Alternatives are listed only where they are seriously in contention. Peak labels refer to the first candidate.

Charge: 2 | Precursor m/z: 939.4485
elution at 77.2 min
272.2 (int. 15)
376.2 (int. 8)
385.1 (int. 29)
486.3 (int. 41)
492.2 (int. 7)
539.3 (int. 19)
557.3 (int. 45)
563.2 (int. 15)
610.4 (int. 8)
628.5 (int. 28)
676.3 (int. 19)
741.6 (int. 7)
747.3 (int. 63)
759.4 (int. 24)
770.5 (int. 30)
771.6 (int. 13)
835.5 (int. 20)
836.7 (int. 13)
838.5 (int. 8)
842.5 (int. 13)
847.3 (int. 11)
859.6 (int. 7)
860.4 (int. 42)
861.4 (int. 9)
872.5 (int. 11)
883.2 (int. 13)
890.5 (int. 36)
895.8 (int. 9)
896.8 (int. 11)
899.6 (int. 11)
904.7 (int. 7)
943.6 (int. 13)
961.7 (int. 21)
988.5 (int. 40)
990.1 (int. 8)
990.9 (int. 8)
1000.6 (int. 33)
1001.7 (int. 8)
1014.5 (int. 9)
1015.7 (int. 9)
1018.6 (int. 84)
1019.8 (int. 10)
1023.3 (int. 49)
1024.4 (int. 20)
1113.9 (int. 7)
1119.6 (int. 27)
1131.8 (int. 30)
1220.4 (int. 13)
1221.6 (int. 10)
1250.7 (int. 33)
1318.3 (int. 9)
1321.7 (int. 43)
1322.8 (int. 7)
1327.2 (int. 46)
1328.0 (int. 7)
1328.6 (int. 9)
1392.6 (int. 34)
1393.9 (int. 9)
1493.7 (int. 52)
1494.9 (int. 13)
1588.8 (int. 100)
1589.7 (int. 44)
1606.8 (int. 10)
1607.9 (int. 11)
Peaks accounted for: 272.2 y2 | 385.1 y3 | 486.3 y4 | 557.3 y5 | 628.5 y6 | 759.4 y7 | 890.5 y8 | 961.7 y9 | 1018.6 y10 | 1131.8 y11 | 847.3 y17(2+) | 883.2 y18(2+) | 676.3 b7 | 747.3 b8 | 860.4 b9 | 988.5 b11 | 1119.6 b12 | 1250.7 b13 | 1321.7 b14 | 1392.6 b15 | 1493.7 b16 | 1606.8 b17 | 539.3 y5-H2O | 610.4 y6-H2O | 741.6 y7-H2O | 872.5 y8-H2O | 1113.9 y11-H2O | 838.5 y17-H2O(2+) | 842.5 b9-H2O | 1588.8 b17-H2O | 861.4 b9 13C | 1019.8 y10 13C | 1322.8 b14 13C | 1494.9 b16 13C | 1589.7 b17-H2O 13C | 1607.9 b17 13C
ID: [Acetyl]-AAFGGDDALGAMMAATLPR
Posterior probability: 99%
Alternative assignments: none
Error: +0.7 ppm | Matched intensity: 71% | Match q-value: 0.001 | Source protein: Myb-like domain-containing protein (PECAL_1P04880, A0A8J2WWG4) | Location: 2-20 | Taxon: Pelagomonas calceolata | Order not fixed by the main ion series: F3-D7, P18-R19

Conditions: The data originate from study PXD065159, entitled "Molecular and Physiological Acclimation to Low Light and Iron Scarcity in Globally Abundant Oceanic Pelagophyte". Species sampled: Pelagomonas calceolata. Cleaved with trypsin. These are CID spectra acquired on LTQ Orbitrap Velos. Fragment m/z values are accurate only to about 0.5.